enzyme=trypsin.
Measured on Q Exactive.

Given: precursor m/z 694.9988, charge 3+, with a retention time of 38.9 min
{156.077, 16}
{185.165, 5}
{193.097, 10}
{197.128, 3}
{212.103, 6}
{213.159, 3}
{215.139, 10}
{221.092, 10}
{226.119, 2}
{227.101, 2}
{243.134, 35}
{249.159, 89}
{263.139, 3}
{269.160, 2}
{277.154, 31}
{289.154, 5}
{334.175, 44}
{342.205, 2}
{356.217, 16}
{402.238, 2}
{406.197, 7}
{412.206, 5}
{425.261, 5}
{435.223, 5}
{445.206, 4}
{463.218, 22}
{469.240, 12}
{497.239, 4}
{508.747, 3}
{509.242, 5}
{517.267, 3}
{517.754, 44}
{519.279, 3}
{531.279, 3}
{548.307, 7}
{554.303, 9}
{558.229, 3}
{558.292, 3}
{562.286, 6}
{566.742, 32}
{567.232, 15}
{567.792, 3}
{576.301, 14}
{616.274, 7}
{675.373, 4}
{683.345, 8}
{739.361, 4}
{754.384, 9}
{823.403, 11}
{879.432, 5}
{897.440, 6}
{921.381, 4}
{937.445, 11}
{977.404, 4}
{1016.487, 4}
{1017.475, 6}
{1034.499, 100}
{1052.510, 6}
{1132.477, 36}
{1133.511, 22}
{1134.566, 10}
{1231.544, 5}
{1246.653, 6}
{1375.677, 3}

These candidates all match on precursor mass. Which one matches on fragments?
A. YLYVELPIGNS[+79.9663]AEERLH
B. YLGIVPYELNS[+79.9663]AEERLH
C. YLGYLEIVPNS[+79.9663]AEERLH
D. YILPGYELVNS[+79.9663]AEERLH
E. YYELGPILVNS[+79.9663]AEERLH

Best fit: C
The b and y ions that match come to 8 for A, 9 for B, 15 for C, 8 for D and 7 for E.

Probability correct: 99%
Labelled peaks:
ion	m/z
y9-H3PO4	1034.499
a2	249.159
y9-H3PO4++	517.754
b3	334.175
y9	1132.477
LE internal	243.134
y9++	566.742
b2	277.154
GYLE internal	463.218
y1	156.077
LEI internal	356.217
y8-H3PO4	937.445
y7-H3PO4	823.403
GY internal	221.092
GY-CO internal	193.097
LE-CO internal	215.139
y4	554.303
y6	754.384
y5	683.345
y10++	616.274
YLE internal	406.197
PN internal	212.103
y11-H3PO4	1246.653
y10	1231.544
y3	425.261
y7-H3PO4++	412.206
IV-CO internal	185.165
b6	739.361
y7	921.381
b4	497.239
VP internal	197.128
y9-NH3++	558.229
IV internal	213.159
YLEI internal	519.279
y2	269.160